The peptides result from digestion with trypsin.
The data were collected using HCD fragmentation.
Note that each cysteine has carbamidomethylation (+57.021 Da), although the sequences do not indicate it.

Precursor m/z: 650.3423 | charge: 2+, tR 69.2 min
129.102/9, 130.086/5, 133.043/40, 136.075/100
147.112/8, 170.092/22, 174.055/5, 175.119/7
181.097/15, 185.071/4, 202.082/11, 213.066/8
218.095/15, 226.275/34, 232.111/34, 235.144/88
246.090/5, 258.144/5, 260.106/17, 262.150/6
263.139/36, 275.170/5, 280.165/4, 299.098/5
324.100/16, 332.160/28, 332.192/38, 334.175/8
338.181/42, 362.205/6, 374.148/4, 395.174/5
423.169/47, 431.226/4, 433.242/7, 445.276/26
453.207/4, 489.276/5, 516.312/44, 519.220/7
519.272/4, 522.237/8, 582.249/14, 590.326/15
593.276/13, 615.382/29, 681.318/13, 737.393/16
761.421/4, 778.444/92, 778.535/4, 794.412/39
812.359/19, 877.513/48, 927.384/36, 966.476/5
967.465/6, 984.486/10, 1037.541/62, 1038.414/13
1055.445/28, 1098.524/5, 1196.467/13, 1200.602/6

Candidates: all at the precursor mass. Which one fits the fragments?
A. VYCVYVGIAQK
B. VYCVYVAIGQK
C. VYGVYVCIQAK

(B)
b and y ions that find a matching peak: 12 for A, 14 for B and 5 for C.

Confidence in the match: 0.99
What each peak is: 129.102 is y1-H2O | 130.086 is y1-NH3 | 133.043 is imm C(cam) | 136.075 is imm Y | 147.112 is y1 | 232.111 is internal CV-CO | 235.144 is a2 | 258.144 is y2-NH3 | 260.106 is internal CV | 263.139 is b2 | 275.170 is y2 | 324.100 is internal YC | 332.192 is y3 | 334.175 is internal YVA | 362.205 is internal VYV | 395.174 is a3 | 423.169 is b3 | 433.242 is internal VYVA | 445.276 is y4 | 516.312 is y5 | 519.272 is y9^2 | 522.237 is b4 | 615.382 is y6 | 761.421 is y7-NH3 | 778.444 is y7 | 877.513 is y8 | 1037.541 is y9 | 1200.602 is y10